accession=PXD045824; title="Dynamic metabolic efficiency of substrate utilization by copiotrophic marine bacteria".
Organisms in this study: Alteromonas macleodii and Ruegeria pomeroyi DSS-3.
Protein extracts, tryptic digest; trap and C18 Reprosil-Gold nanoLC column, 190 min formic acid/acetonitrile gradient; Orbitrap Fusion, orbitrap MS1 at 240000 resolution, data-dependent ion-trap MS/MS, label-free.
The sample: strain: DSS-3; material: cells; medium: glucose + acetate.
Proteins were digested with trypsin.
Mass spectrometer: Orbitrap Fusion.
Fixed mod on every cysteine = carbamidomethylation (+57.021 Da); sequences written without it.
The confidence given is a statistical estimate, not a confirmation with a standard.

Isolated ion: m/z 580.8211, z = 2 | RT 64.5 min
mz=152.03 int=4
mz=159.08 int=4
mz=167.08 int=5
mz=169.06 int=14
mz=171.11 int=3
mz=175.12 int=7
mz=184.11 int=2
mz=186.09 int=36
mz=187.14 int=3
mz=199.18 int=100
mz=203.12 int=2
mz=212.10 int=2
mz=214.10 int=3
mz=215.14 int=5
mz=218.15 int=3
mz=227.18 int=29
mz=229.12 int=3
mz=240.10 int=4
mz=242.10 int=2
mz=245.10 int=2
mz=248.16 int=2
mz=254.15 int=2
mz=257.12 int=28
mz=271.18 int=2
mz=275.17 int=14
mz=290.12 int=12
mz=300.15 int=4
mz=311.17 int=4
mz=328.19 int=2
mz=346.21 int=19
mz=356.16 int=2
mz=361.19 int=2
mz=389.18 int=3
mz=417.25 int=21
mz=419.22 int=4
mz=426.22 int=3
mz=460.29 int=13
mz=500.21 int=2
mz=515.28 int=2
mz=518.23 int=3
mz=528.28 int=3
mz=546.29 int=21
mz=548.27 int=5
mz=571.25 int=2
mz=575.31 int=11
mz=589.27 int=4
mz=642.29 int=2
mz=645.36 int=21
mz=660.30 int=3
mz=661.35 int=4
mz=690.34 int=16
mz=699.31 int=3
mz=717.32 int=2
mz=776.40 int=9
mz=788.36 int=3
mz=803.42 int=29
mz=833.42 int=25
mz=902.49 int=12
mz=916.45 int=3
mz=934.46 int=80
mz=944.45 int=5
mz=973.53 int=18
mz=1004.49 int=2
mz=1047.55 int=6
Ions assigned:
m/z 218.15: y2 +AK
m/z 275.17: y3 +G
m/z 346.21: y4 +A
m/z 417.25: y5 +A
m/z 546.29: y6 +E
m/z 645.36: y7 +V
m/z 776.40: y8 +M
m/z 833.42: y9 +G
m/z 934.46: y10 +T
m/z 1047.55: y11 +I
m/z 227.18: b2 +II
m/z 528.28: y6-H2O
m/z 916.45: y10-H2O
m/z 515.28: y11-H2O^2
m/z 199.18: a2
m/z 159.08: internal TG
m/z 187.14: internal IT-CO
m/z 215.14: internal IT
m/z 229.12: internal VE
m/z 290.12: internal TGM
m/z 300.15: internal VEA
m/z 389.18: internal TGMV
Best hit: IITGMVEAAGAK (very high)
Mods: none
Elemental formula: C50H89N13O16S
Monoisotopic mass: 1159.6271 Da
Error: +0.5 ppm
Share of listed intensity explained: 58%
Bond coverage: 10 of 11
Source protein: Methionine aminopeptidase (map, Q5LM02)
Taxon: Ruegeria pomeroyi
Probable co-eluting peptide: QMLAYKDEVIEGNTK [z=3] - y2 248.16, y4 419.22, y5 548.27, y6 661.35, y9 1004.49